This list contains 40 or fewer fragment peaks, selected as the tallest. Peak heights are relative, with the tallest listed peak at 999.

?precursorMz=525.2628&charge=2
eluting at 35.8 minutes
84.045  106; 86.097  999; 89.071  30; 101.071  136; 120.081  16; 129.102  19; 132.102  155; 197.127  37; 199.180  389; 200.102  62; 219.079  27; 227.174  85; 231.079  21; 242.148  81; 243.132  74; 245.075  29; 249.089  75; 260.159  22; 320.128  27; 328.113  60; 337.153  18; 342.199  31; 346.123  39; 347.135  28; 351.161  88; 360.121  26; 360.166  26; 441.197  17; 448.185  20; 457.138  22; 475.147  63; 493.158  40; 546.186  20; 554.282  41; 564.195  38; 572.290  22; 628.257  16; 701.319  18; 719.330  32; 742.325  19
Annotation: 132.102 y1 +L, 260.159 y2 +Q, 227.174 b2 +II, 342.199 b3 +D, 572.290 b5 +ET, 719.330 b6 +M(ox), 242.148 y2-H2O, 243.132 y2-NH3, 554.282 b5-H2O, 701.319 b6-H2O, 199.180 a2, 200.102 int(AQ), 219.079 int(M(ox)A), 231.079 int(TM(ox)-H2O), 245.075 int(DE), 249.089 int(TM(ox)), 320.128 int(TM(ox)A), 328.113 int(DET-H2O), 346.123 int(DET), 347.135 int(M(ox)AQ), 448.185 int(TM(ox)AQ), 493.158 int(DETM(ox)), 84.045 imm E-H2O, 86.097 imm L/I, 101.071 imm Q
ID: IIDETM(ox)AQL (99%)
Modifications: oxidation on M6 | Mass error: -0.0 ppm | Bonds covered: 6 of 8 | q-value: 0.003 | Source protein: Structural maintenance of chromosomes protein 1A (SMC1A, Q14683) | Protein positions: 862-870 | Taxon: Homo sapiens | Measured neutral mass: 1048.511 Da | Stretches of unproven order: E4-T5

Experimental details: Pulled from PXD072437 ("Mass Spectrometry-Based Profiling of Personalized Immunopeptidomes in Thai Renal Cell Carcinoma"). This sample is of Homo sapiens origin. Conditions of this sample: material: kidney tumour tissue; clinical group: renal cell carcinoma; extract: HLA class I immunopeptides (W6/32 immunoprecipitation); fraction: 3. Digestion: none; peptides measured without protease treatment. Measured on Q Exactive HF.